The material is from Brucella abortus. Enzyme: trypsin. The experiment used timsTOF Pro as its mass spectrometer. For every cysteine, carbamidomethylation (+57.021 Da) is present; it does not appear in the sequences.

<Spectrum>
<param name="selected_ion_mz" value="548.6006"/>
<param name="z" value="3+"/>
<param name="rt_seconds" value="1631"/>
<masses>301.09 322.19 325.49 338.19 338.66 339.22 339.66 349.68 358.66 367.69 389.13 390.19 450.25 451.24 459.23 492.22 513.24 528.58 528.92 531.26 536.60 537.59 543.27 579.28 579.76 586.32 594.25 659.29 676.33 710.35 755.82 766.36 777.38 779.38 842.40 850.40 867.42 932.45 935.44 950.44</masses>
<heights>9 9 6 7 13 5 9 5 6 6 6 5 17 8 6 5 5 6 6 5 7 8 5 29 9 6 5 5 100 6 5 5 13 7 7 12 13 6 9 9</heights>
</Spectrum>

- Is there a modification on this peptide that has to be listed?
  No modifications to list.

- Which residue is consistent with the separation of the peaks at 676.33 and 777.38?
  It works out to 101.05, which fits threonine (T) (residue mass 101.05).

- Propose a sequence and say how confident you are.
  AHIQVCGTTPCMLR
Confidence in the match: 0.99

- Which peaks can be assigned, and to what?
  579.28	y4+
676.33	y5+
338.66	y5++
777.38	y6+
935.44	y8+
322.19	b3+
450.25	b4+
766.36	b7+
867.42	b8+
659.29	y5-NH3+
459.23	y8-H2O++
950.44	b9-H2O+
389.13	internal-PCM